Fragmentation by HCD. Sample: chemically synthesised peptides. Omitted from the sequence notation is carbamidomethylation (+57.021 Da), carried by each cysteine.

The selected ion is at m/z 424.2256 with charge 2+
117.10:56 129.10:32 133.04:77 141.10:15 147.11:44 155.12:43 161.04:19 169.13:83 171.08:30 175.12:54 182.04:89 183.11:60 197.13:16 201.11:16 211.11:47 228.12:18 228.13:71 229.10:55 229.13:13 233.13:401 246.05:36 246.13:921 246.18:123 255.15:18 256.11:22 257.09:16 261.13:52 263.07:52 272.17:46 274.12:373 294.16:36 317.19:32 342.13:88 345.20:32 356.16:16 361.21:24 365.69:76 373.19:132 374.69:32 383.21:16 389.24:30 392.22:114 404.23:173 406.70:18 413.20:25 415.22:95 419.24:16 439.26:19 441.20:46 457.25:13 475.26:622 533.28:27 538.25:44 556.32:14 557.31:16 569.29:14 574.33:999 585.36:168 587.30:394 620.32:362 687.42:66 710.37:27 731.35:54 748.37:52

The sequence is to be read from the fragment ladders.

A neutral mass of 846.437 Da follows from the precursor at m/z 424.2256 with charge 2+.

With water plus a proton (19.018) as the starting point, the y ladder from the C-terminus reads:
y1 175.12: +156.10 = R
y3 317.19: +142.07 = a gap consistent with A + A
y4 404.23: +87.04 = S
y5 475.26: +71.03 = A
y6 574.33: +99.07 = V
y7 687.42: +113.09 = L/I
Spacing between the final y ion and MH+: 160.02 = C(+57.02)

b ions read from the N-terminal end; the starting point is a proton (1.007):
b2 274.12: +273.11 = tentatively C(+57.02) + L/I, or S + W, order unknown
b3 373.19: +99.07 = V

Together the steps give CLVAS<gap 142.07>R, with each open stretch written as its mass. Any L could be I.

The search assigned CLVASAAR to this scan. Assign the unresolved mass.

AA weighs 142.074, for the gap of 142.07.
The peptide's calculated mass is 846.438 Da.

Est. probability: 99%
Peak assignments:
| m/z | ion |
|---|---|
| 574.33 | y6 |
| 246.13 | a2 |
| 475.26 | y5 |
| 274.12 | b2 |
| 404.23 | y4 |
| 373.19 | b3 |
| 415.22 | prec-H2O++ |
| 133.04 | a1 |
| 687.42 | y7 |
| 175.12 | y1 |
| 317.19 | y3 |
| 345.20 | a3 |
| 256.11 | b2-H2O |
| 557.31 | y6-NH3 |
| 556.32 | y6-H2O |
| 457.25 | y5-H2O |
| 229.13 | y2-NH3 |